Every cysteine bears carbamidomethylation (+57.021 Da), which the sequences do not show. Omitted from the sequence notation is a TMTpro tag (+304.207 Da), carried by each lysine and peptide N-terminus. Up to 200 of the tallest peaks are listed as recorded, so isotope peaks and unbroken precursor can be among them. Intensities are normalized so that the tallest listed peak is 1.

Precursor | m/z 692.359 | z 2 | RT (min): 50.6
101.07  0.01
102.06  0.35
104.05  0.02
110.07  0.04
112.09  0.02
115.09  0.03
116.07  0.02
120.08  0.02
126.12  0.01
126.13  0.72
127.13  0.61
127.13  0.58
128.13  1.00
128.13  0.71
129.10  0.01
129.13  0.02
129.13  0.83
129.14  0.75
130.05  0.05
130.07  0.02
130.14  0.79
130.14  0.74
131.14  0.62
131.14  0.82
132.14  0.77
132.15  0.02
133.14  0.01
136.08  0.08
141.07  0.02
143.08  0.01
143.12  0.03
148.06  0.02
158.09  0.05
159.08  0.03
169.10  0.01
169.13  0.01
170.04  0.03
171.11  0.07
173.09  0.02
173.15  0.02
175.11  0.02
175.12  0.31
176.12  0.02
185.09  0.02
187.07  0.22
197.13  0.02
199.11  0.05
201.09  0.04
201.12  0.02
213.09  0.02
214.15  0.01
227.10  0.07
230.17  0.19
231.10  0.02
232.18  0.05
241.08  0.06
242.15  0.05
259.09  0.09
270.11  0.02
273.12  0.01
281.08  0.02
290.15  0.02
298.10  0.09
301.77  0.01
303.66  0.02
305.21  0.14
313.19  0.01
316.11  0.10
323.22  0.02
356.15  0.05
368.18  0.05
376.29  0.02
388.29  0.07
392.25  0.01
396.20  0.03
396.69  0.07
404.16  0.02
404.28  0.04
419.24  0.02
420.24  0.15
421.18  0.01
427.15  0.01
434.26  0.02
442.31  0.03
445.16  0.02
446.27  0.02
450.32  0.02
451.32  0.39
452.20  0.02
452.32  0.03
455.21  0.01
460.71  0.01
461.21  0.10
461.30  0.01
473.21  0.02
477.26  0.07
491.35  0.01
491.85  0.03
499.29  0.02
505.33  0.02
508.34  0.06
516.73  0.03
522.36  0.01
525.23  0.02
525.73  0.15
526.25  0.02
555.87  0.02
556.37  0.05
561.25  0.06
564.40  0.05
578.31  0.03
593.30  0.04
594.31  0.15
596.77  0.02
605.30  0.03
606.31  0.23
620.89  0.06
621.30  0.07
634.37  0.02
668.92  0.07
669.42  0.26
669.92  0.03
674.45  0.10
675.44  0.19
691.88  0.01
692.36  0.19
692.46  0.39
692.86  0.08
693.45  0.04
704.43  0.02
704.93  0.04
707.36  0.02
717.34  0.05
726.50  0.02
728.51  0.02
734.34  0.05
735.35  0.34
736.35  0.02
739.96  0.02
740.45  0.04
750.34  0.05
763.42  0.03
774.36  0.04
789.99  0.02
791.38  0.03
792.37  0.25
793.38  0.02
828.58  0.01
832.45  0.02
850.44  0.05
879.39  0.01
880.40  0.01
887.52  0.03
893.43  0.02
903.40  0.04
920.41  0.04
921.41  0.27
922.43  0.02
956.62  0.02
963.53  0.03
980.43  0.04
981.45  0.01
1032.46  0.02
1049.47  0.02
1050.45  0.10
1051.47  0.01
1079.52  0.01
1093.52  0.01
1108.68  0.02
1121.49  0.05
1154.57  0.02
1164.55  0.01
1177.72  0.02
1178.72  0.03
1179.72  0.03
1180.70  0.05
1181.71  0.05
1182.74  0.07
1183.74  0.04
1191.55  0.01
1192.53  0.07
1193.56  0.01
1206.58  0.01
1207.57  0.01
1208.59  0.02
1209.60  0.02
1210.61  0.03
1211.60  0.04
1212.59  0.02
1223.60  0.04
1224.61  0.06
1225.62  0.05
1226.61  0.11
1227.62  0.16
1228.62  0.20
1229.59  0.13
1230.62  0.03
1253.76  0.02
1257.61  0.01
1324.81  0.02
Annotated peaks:
102.06  E immonium
104.05  M immonium
112.09  R-NH3 immonium
126.12  reporter ion
126.13  reporter ion
127.13  reporter ion
127.13  reporter ion
128.13  reporter ion
128.13  reporter ion
129.13  reporter ion
129.13  reporter ion
129.14  reporter ion
130.14  reporter ion
130.14  reporter ion
131.14  reporter ion
131.14  reporter ion
132.14  reporter ion
132.15  reporter ion
133.14  reporter ion
158.09  y(1)-NH3
175.12  y(1)
176.12  y(1)+i
273.12  y(2)-NH3
290.15  y(2)
305.21  cleaved tag
376.29  a(1)
404.16  y(3)-NH3
404.28  b(1)
421.18  y(3)
505.33  b(2)
621.30  y(5)
634.37  b(3)
692.36  parent(2+)
692.86  parent(2+)+i
750.34  y(6)
763.42  b(4)
850.44  b(5)
879.39  y(7)
880.40  y(7)+i
963.53  b(6)
980.43  y(8)
1209.60  b(8)
1210.61  b(8)+i
1211.60  b(8)+2i
Call: VTEESLMDR
Chance of being right: 0.90
Modifications: only the fixed ones
Calculated mass: 1382.7036 Da
Explained intensity: 57%
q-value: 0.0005

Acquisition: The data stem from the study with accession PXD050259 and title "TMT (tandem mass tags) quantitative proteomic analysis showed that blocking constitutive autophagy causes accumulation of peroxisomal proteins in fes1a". Biological source: Arabidopsis thaliana. Recorded for this sample: material: seedlings; medium: MS solid medium. Cleavage enzyme: trypsin. Tandem mass spectra were obtained on Q Exactive HF by means of HCD fragmentation.